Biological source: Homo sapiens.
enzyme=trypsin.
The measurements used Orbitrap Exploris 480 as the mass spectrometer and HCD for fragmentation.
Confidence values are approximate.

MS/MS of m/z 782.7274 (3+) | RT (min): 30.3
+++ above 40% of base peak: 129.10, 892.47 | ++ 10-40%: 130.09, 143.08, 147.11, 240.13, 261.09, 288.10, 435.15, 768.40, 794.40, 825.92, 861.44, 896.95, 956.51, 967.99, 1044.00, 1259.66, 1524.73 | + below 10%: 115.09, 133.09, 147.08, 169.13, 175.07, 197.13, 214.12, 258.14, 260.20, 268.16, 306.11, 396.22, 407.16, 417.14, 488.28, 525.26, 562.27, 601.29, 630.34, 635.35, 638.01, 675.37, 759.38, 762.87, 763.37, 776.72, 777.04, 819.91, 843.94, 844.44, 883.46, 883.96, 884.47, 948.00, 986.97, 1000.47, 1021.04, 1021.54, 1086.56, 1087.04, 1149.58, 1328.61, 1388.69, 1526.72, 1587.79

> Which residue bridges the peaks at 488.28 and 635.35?
A residue mass of 147.07, that of phenylalanine (F), matches the observed gap of 147.07.

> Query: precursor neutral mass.
2345.160 Da, which is the difference m/z − 1.00728 multiplied by 3.

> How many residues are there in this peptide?
Residue count: 21.

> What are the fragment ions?
892.47 is y16²⁺; 129.10 is y1-H2O; 240.13 is int. EK-H2O; 147.11 is y1; 288.10 is b3-H2O; 261.09 is int. ME; 956.51 is y17²⁺; 794.40 is y14²⁺; 1259.66 is y11; 1044.00 is b19²⁺; 435.15 is b4; 130.09 is y1-NH3; 169.13 is int. PV-CO; 630.34 is y11²⁺; 1021.54 is y18²⁺+i; 175.07 is b2; 883.96 is y16-NH3²⁺; 844.44 is y15²⁺+i; 197.13 is int. PV; 306.11 is b3; 635.35 is y6; 843.94 is y15²⁺; 260.20 is y2; 525.26 is int. PVAQE; 1021.04 is y18²⁺; 258.14 is int. EK; 147.08 is a2; 759.38 is b7; 268.16 is int. PVA; 1086.56 is y19²⁺; 883.46 is y16-H2O²⁺; 407.16 is a4; 777.04 is precursor-NH3³⁺; 396.22 is int. PVAQ; 948.00 is y17-NH3²⁺; 986.97 is b18²⁺; 776.72 is precursor-H2O³⁺; 417.14 is b4-H2O; 1388.69 is y12; 488.28 is y5; 1587.79 is y14

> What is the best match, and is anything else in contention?
SSMEKPVAQEPERIEFGGNIK
Confidence: secure, 99%

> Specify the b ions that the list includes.
b2, b3, b4, b7, b18 and b19.

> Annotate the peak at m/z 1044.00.
Ion b19²⁺ is the peak at m/z 1044.00: the first 19 residues (SSMEKPVAQEPERIEFGGN), charge 2+.